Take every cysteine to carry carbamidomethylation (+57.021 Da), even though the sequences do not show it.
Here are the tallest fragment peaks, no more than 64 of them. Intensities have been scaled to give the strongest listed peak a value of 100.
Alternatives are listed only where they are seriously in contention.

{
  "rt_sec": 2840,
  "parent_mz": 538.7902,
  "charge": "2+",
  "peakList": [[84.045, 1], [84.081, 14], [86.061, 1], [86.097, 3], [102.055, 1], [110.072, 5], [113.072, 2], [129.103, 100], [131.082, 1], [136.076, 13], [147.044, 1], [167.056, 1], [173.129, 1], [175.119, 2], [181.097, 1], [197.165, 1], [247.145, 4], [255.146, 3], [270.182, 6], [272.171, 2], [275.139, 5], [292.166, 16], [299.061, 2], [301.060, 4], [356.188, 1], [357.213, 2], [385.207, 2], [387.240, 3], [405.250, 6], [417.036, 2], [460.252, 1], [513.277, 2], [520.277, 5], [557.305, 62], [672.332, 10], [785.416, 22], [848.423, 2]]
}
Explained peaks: 175.12 is y1 | 272.17 is y2 | 460.25 is y4 | 557.31 is y5 | 672.33 is y6 | 785.42 is y7 | 292.17 is b2 | 405.25 is b3 | 520.28 is b4 | 255.15 is y2-NH3 | 275.14 is b2-NH3 | 387.24 is b3-H2O | 357.21 is int. KLD | 84.08 is K-NH3 immonium | 86.10 is L/I immonium | 136.08 is Y immonium
Proposed peptide: YKLDPSTPR (0.99)
Modified residues: none
Molecular formula: C48H77N13O15
Error: -0.3 ppm
Matched intensity: 54%
Bonds covered: 6 of 8
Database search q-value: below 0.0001
Measured neutral mass: 1075.566 Da
Order not fixed by the main ion series: Y1-K2, S6-T7

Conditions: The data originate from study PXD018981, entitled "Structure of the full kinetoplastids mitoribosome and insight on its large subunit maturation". Species in the dataset: Leishmania tarentolae and Trypanosoma cruzi cruzi. Digestion enzyme: trypsin. These spectra were measured on Q Exactive.